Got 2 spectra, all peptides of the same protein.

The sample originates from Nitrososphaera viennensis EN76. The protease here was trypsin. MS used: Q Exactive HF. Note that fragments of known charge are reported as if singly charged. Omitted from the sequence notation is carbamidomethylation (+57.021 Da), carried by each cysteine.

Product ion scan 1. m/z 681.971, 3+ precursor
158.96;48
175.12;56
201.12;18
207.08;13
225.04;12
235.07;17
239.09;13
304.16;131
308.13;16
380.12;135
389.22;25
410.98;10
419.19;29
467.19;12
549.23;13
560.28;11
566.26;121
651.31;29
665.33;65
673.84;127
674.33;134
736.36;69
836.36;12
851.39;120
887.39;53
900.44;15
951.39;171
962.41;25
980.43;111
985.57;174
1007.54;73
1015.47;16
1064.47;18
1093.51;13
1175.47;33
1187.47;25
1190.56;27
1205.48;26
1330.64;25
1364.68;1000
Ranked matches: {"KIM[Oxidation]GNM[Oxidation]EDIEDAVFDER": "confident, 99%"}
Explained peaks: y1 175.12; y2 304.16; y3 419.19; y4 566.26; y5 665.33; y6 736.36; y7 851.39; y8 980.43; y9 1093.51; b3 389.22; b5 560.28; b7 836.36; b8 951.39; b9 1064.47; y4-NH3 549.23; y8-H2O 962.41; b8-CH4SO 887.39; b8-H2O^2 467.19

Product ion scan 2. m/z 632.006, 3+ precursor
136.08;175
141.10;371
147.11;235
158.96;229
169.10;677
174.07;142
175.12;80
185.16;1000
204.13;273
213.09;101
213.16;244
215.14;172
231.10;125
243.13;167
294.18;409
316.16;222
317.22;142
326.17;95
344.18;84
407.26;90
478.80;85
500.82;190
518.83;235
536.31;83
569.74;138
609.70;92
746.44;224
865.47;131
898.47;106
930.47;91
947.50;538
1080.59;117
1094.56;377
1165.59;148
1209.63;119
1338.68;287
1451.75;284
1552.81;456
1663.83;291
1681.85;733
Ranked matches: {"VIETLEESKDTIEIFK": "confident, 99%"}
Explained peaks: y1 147.11; y2 294.18; y3 407.26; y3^2 204.13; y4 536.31; y7 865.47; y9 1080.59; y10 1209.63; y11 1338.68; y12 1451.75; y13 1552.81; y14 1681.85; b2 213.16; y14-H2O 1663.83; a2 185.16; internal ET-H2O 213.09; internal TL 215.14; internal ET 231.10; internal IE 243.13; internal IET-H2O 326.17; internal IET 344.18

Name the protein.
Putative CorA ion transporter (NVIE_000130, A0A060HFN9).

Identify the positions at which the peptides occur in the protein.
KIMGNMEDIEDAVFDER (139-155), VIETLEESKDTIEIFK (213-228).

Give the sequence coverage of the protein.
33 of 311 residues (11%).